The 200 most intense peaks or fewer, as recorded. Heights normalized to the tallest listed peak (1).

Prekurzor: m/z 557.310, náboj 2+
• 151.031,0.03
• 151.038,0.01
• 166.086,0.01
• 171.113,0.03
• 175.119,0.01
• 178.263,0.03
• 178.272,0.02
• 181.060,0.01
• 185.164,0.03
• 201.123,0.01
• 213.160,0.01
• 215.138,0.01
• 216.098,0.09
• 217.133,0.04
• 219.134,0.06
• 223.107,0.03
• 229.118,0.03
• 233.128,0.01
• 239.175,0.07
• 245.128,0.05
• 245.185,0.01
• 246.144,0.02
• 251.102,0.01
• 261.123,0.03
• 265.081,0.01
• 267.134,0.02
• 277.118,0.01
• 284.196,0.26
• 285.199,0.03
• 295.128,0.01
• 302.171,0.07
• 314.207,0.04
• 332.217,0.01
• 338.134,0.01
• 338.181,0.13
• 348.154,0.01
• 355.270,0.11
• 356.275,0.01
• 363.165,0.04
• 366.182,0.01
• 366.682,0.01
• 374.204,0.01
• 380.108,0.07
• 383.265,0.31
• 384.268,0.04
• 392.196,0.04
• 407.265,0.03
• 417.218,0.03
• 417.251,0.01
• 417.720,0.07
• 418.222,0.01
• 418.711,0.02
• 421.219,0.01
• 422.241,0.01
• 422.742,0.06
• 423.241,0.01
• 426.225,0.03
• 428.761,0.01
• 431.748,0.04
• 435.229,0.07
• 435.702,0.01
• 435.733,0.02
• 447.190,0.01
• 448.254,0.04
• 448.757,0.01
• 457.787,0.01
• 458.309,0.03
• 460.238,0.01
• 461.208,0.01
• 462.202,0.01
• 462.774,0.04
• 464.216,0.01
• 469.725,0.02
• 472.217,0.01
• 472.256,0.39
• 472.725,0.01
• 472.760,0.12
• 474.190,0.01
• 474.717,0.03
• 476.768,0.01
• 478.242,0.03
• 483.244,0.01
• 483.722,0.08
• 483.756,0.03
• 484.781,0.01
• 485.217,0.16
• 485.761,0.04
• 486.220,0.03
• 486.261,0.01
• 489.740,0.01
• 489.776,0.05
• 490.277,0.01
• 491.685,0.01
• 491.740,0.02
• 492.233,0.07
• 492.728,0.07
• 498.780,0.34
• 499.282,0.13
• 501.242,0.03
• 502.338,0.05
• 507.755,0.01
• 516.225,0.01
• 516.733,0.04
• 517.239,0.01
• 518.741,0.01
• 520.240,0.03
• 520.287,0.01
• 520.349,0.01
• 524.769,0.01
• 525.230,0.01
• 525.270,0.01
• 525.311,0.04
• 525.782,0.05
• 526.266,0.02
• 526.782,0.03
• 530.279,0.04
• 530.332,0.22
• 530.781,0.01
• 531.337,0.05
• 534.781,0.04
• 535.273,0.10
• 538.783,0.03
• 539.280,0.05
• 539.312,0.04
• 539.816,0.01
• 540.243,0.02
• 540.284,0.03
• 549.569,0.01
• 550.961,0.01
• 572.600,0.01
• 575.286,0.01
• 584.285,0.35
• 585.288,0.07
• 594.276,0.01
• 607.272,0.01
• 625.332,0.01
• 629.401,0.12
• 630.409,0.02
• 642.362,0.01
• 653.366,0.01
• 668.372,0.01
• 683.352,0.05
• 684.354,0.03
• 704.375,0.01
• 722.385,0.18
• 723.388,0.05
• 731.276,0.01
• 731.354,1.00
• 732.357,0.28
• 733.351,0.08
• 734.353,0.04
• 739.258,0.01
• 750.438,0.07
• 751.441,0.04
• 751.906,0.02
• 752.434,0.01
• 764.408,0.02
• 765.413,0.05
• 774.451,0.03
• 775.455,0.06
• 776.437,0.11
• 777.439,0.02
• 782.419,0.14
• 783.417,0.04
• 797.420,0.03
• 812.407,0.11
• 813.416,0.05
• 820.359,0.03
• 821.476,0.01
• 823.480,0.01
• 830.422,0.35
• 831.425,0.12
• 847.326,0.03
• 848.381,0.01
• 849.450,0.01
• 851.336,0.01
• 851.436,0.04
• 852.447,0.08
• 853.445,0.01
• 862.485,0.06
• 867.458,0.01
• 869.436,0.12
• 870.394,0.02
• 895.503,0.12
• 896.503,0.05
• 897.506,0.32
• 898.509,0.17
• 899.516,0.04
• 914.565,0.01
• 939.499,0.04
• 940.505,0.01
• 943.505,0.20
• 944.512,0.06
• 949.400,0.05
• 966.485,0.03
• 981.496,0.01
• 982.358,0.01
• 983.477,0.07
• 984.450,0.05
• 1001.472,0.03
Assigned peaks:
- 175.119: y(1)
- 338.181: y(2)
- 485.217: y(3)
- 584.285: y(4)
- 731.354: y(5)
- 366.182: y(5)^2
- 830.422: y(6)
- 943.505: y(7)
- 472.256: y(7)^2
- 171.113: b(2)
- 284.196: b(3)
- 383.265: b(4)
- 530.332: b(5)
- 629.401: b(6)
- 776.437: b(7)
- 939.499: b(8)
- 421.219: y(3)-CH4SO
- 520.287: y(4)-CH4SO
- 355.270: a(4)
- 502.338: a(5)
- 525.311: p-CH4SO^2
- 185.164: int VL-CO
- 213.160: int VL
- 285.199: b(3) iso1
- 356.275: a(4) iso1
- 366.682: y(5)^2 iso1
- 384.268: b(4) iso1
- 472.760: y(7)^2 iso1
- 486.220: y(3) iso1
- 531.337: b(5) iso1
- 585.288: y(4) iso1
- 630.409: b(6) iso1
- 732.357: y(5) iso1
- 777.439: b(7) iso1
- 831.425: y(6) iso1
- 940.505: b(8) iso1
- 944.512: y(7) iso1
Proposed sequence: AVLVFVM(+15.99)YR [near certain]
Intensity explained: 45%; Backbone bonds with an ion: 7 of 8; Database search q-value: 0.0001; From protein: Integrin alpha-V (ITGAV, P06756); Position in protein: 1009-1017
Likely interfering peptide: IGM(+15.99)EKFFNI, charge 2, m/z 557.78; its peaks: y(2) 246.144, b(4) 447.190, y(4) 540.284, b(5) 575.286, y(5) 668.372, y(6) 797.420, y(8) 1001.472

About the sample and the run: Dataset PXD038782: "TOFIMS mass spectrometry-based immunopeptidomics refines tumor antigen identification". The sample was prepared from Homo sapiens. Recorded for this sample: extract: HLA ligand immunoaffinity purification; method: Orbitrap Fusion Lumos DDA. Data were acquired on peptides that had not been treated with a protease. Fragmentation method: CID.